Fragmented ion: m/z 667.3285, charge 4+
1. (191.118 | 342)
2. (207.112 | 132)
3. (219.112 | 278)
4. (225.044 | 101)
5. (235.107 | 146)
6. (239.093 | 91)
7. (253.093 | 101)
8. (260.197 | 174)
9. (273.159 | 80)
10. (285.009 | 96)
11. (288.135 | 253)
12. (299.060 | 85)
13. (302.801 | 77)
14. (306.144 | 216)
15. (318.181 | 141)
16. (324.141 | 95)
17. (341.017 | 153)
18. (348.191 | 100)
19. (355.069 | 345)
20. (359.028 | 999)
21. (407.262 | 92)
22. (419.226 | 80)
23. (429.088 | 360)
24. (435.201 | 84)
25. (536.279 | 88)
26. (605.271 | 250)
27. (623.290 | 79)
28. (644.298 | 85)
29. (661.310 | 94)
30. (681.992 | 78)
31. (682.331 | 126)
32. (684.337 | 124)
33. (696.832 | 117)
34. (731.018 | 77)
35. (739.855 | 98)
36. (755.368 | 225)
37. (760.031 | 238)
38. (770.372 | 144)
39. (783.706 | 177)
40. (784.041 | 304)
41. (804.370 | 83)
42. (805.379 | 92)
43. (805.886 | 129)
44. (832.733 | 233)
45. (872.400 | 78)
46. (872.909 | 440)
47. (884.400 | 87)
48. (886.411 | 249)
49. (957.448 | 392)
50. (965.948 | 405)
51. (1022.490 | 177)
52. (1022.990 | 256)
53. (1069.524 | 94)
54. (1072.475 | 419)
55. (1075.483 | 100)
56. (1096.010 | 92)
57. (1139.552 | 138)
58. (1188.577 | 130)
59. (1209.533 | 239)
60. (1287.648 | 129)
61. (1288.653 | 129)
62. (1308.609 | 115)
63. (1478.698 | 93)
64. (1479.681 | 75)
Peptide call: AVFASFLWHEGIVHDAMACSSFLK (prob. 0.99)
PTMs: none | Theoretical neutral mass: 2665.2821 Da | Explained intensity: 66% | From protein: E3 ubiquitin-protein ligase MYCBP2 (Mycbp2, Q7TPH6) | Species: Mus musculus
Peak labels: y16 2+ 872.909; y10 1072.475; y17 2+ 965.948; y9 957.448; int. FA-CO 191.118; y21 3+ isotope 784.041; int. FA 219.112; y18 2+ isotope 1022.990; int. FAS-H2O 288.135; y11 2+ 605.271; y8 886.411; y11 1209.533; y20 3+ 760.031; y22 3+ 832.733; y7 755.368; int. FAS 306.144; y18 2+ 1022.490; y21 3+ 783.706; y2 260.197; int. SF 235.107; b3 318.181; y20 2+ 1139.552; int. SF-CO 207.112; b10 1188.577; y18 3+ isotope 682.331; y6 684.337; y12 1308.609; int. HD 253.093; int. SFL 348.191; y14 2+ 739.855; int. WH 324.141; y14 1478.698; y19 2+ 1096.010; y3 407.262; y17 3+ 644.298; y8-NH3 2+ 435.201; y15 2+ 804.370; int. ASFL 419.226; y18 3+ 681.992; y19 3+ 731.018

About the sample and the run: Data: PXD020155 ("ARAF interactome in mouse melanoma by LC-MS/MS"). The sample was prepared from Mus musculus. The study asks which proteins bind ARAF in NRAS-mutated mouse melanoma cells. Endogenous ARAF was immunoprecipitated from ARAF-only cells (BRAF and CRAF double knockout, 5 replicates) and from control cells with shRNA knockdown of ARAF (4 replicates). The immune complexes were compared by label-free quantitative LC-MS/MS. Proteolysis: trypsin. These are HCD spectra acquired on Q Exactive HF-X.